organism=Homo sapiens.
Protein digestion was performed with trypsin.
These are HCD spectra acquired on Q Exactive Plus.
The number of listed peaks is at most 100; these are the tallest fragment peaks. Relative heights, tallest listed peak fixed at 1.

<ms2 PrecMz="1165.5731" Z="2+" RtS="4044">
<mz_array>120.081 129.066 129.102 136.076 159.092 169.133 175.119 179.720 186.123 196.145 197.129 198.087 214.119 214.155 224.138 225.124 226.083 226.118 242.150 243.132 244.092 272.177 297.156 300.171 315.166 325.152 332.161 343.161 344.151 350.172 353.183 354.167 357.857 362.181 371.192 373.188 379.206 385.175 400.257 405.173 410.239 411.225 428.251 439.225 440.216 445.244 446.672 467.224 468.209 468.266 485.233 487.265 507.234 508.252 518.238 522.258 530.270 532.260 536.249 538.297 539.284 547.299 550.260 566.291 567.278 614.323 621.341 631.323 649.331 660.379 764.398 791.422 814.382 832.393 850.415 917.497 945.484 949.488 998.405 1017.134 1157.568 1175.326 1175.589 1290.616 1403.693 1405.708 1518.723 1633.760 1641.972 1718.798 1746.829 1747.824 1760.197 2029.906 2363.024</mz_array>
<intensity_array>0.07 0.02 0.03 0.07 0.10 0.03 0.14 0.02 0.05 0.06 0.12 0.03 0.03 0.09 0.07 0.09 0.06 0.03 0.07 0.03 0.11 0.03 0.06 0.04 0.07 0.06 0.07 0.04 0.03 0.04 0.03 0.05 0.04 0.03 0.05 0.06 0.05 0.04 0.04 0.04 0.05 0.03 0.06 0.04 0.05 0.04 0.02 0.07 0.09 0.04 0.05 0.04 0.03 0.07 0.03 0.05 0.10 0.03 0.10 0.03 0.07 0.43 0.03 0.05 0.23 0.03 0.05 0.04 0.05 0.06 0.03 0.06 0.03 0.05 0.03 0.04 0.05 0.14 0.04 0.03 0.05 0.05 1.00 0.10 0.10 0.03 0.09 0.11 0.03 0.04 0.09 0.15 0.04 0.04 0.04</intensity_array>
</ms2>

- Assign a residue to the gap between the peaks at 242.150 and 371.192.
  They sit 129.042 apart, and that matches glutamate (E) (residue mass 129.043).

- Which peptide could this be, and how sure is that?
  QLENVLDDLDPESAMLPAGFR, confident, 99%

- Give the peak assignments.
  120.081  immonium F
129.066  int(AG)
175.119  y1
186.123  int(NV-CO)
214.119  int(NV)
214.155  a2
224.138  b2-H2O
225.124  b2-NH3
226.083  int(EN-H2O)
226.118  int(PAG)
242.150  b2
243.132  int(LE)
244.092  int(EN)
325.152  int(ENV-H2O)
343.161  int(ENV)
353.183  b3-H2O
354.167  b3-NH3
362.181  y3-NH3
371.192  b3
373.188  int(PAGF)
379.206  y3
467.224  b4-H2O
468.209  b4-NH3
485.233  b4
530.270  y5-NH3
547.299  y5
566.291  b5-H2O
567.278  b5-NH3
660.379  y6
791.422  y7
949.488  y9
1157.568  y11-H2O
1175.589  y11
1290.616  y12
1403.693  y13
1518.723  y14
1633.760  y15
1746.829  y16
1747.824  y16 isotope

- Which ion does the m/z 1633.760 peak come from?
  The ion at m/z 1633.760 is y15, corresponding to the last 15 residues (DDLDPESAMLPAGFR), charge 1+.

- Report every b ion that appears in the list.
  b2, b3 and b4.